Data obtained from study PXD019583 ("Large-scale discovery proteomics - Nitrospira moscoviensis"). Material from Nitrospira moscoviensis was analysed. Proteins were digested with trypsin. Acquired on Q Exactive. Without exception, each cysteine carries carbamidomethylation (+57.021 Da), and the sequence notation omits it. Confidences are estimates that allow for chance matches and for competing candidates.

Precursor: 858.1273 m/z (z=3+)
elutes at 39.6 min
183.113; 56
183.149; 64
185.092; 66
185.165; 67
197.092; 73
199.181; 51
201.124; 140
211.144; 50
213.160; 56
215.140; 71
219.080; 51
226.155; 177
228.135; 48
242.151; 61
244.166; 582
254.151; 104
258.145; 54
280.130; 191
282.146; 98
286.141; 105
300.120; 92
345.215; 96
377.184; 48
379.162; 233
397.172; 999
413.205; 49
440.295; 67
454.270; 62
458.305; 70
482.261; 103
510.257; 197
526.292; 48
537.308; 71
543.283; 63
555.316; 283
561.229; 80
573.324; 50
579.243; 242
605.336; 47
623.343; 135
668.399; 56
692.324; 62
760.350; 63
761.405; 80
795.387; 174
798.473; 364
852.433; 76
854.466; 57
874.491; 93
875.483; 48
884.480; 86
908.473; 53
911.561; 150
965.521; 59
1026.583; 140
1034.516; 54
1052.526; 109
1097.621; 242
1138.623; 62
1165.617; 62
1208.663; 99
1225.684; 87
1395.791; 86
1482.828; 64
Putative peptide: [Gln->pyro-Glu]-QAPPSDLLGDLSGLQADLPKDLTPK
Chance of being right: 99%
Other candidates: none found
Modified residues: cyclisation to pyroglutamate on the N-terminus
Precursor error: +6.6 ppm
Source protein: LysM domain-containing protein (NITMOv2_2298, A0A0K2GCW8)
Location: 131-155
Fragment ions:
183.113; 56 internal-LS-H2O
183.149; 64 internal-LP-CO
185.092; 66 internal-PS
185.165; 67 ?
197.092; 73 ?
199.181; 51 ?
201.124; 140 internal-LS
211.144; 50 internal-LP
213.160; 56 ?
215.140; 71 internal-LT
219.080; 51 ?
226.155; 177 y2-H2O
228.135; 48 ?
242.151; 61 internal-LQ
244.166; 582 y2
254.151; 104 ?
258.145; 54 internal-LSG
280.130; 191 b3
282.146; 98 internal-PPS
286.141; 105 internal-LGD
300.120; 92 internal-PSD
345.215; 96 y3
377.184; 48 b4
379.162; 233 ?
397.172; 999 internal-PPSD
413.205; 49 internal-PSDL
440.295; 67 y4-H2O
454.270; 62 internal-DLPK
458.305; 70 y4
482.261; 103 ?
510.257; 197 internal-PPSDL
526.292; 48 internal-PSDLL
537.308; 71 ?
543.283; 63 ?
555.316; 283 y5-H2O
561.229; 80 b6-H2O
573.324; 50 y5
579.243; 242 b6
605.336; 47 ?
623.343; 135 internal-PPSDLL
668.399; 56 ?
692.324; 62 b7
760.350; 63 ?
761.405; 80 ?
795.387; 174 ?
798.473; 364 y7
852.433; 76 ?
854.466; 57 ?
874.491; 93 ?
875.483; 48 y17-H2O²⁺
884.480; 86 y17²⁺
908.473; 53 ?
911.561; 150 y8
965.521; 59 ?
1026.583; 140 y9
1034.516; 54 ?
1052.526; 109 ?
1097.621; 242 y10
1138.623; 62 y22-NH3²⁺
1165.617; 62 ?
1208.663; 99 y11-NH3
1225.684; 87 y11
1395.791; 86 y13
1482.828; 64 y14